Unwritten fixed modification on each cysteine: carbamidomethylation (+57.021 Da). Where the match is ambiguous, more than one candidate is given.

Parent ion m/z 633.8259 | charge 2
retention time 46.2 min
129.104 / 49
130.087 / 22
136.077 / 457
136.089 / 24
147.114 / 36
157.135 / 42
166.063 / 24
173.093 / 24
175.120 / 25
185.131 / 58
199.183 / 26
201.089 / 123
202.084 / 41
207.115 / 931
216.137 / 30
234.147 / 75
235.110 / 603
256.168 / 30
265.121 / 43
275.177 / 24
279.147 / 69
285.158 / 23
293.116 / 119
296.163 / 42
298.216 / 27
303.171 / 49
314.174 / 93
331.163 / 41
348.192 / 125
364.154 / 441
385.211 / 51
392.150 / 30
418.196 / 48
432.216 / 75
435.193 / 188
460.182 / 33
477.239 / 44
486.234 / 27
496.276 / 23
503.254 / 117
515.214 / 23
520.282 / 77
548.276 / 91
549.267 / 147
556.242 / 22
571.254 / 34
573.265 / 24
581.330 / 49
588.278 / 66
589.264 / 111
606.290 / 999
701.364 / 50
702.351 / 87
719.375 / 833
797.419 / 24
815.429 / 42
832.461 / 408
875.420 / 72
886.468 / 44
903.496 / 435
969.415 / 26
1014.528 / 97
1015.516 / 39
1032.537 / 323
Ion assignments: 606.290 y6, 207.115 a2, 719.375 y7, 235.110 b2, 136.077 imm(Y), 364.154 b3, 903.496 y9, 832.461 y8, 1032.537 y10, 435.193 b4, 549.267 y5, 348.192 y3, 201.089 internal EA, 293.116 internal YE, 589.264 y6-17, 1014.528 y10-18, 314.174 internal EAL, 548.276 b5, 702.351 y7-17, 520.282 a5, 234.147 y2, 588.278 y6-18, 185.131 internal AL, 701.364 y7-18, 129.104 y1-18, 418.196 y4-17, 477.239 internal YEAL, 886.468 y9-17, 265.121 internal YE-28, 157.135 internal AL-28, 296.163 internal EAL-18, 815.429 y8-17, 331.163 y3-17, 202.084 internal NS, 1015.516 y10-17, 147.114 y1, 216.137 y2-18, 298.216 internal ALL, 173.093 internal EA-28, 285.158 internal LGN, 130.087 y1-17
Peptide: AYEALLGNSNSK [0.99]
Modified residues: none; Monoisotopic mass: 1265.6252 Da; Share of listed intensity explained: 89%; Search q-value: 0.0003; Residues whose order the peaks leave open: A1-Y2, N8-S9

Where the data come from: Enzyme used for proteolysis: trypsin. Spectra from Orbitrap Fusion Lumos, fragmentation method HCD.